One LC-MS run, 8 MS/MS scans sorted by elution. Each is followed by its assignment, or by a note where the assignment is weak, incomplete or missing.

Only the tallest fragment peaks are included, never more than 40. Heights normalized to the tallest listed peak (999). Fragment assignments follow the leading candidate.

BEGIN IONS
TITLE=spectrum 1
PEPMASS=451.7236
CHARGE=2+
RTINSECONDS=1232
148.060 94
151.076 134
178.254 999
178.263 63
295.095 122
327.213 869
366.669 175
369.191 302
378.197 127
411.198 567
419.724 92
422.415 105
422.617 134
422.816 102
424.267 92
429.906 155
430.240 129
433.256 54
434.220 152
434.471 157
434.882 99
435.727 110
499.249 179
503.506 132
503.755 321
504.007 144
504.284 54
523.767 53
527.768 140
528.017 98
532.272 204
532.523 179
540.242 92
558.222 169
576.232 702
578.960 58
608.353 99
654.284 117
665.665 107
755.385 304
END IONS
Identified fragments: 148.06 is y1, 295.10 is y2, 327.21 is b3, 369.19 is b7-H2O²⁺, 378.20 is b7²⁺, 419.72 is precursor-CH4SO²⁺, 424.27 is b4, 558.22 is y5-H2O, 576.23 is y5, 608.35 is b6, 755.39 is b7
First choice: RGLPPSM(ox)E
Chance of being right: 0.80
Also possible: something else, 0.20

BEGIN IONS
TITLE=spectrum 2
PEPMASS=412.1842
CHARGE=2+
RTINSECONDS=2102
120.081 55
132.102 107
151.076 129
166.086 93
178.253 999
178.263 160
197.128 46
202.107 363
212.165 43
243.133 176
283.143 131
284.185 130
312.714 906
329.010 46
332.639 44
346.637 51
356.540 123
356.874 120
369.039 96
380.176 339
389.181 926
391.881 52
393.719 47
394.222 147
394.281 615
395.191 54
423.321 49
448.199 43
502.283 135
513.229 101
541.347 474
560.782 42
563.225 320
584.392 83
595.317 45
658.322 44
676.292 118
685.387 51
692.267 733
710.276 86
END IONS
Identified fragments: no assignments
First choice: no confident match

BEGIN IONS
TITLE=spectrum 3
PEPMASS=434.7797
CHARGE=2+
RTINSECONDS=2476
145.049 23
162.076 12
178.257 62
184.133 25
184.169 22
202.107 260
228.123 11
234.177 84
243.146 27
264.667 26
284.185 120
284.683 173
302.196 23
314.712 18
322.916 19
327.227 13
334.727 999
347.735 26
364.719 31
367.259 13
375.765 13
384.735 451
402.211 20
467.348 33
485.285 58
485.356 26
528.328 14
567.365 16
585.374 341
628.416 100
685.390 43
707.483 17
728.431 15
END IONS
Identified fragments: no assignments
First choice: none found

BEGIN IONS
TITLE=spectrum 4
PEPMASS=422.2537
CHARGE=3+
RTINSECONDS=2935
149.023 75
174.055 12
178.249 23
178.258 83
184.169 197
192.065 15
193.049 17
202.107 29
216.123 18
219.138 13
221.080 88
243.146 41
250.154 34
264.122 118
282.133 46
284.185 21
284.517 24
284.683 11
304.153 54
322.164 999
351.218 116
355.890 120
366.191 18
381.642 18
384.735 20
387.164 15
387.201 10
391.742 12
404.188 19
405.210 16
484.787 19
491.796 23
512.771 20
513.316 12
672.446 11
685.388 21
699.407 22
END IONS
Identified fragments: no assignments
First choice: unidentified

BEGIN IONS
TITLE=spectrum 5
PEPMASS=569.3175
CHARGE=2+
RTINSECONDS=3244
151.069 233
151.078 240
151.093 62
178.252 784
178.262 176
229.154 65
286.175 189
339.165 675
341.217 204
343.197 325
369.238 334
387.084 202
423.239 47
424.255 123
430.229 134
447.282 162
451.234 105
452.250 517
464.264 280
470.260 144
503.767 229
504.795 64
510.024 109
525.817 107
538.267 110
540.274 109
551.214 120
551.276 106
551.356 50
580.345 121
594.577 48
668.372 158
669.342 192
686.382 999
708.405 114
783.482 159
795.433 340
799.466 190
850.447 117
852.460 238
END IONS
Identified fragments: no assignments
First choice: unknown

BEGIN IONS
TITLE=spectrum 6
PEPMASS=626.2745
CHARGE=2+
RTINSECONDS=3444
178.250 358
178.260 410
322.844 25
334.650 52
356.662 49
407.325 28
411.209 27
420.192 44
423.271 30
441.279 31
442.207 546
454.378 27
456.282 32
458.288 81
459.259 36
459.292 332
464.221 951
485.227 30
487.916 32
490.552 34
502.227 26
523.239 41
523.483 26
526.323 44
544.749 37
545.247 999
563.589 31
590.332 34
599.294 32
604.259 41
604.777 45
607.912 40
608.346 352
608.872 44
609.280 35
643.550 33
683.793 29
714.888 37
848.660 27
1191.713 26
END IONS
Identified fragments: no assignments
First choice: no peptide assigned

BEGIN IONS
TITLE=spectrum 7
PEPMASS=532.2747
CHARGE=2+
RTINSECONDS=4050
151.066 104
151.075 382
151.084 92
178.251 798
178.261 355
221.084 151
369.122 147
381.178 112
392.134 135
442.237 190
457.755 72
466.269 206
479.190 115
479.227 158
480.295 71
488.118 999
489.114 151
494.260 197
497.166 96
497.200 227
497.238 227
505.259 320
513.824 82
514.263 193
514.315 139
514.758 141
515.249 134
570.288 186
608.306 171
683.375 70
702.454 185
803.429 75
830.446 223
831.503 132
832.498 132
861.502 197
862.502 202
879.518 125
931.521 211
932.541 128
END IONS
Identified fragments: 381.18 is y3, 494.26 is y4, 570.29 is b6, 608.31 is y5, 683.38 is b7, 830.45 is b8
First choice: GSTPINLFNT
Chance of being right: 0.90

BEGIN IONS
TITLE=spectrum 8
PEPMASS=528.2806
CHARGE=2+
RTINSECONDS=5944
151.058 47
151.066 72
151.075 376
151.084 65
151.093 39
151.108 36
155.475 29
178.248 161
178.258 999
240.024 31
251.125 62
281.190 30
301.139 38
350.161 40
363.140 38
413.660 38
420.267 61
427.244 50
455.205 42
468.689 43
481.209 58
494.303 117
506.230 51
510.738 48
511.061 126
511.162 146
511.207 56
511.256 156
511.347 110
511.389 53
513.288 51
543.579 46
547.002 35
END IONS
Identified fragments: no assignments
First choice: none found

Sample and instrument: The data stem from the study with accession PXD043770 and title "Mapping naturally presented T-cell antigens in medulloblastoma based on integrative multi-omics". Source organism: Homo sapiens. The sample: material: brain tumor tissue; clinical group: medulloblastoma; extract: HLA class I immunoprecipitation (W6/32). The peptides under study were measured in the absence of a protease digestion step. The fragmentation method was CID, and the measurements were made on Orbitrap Fusion Lumos.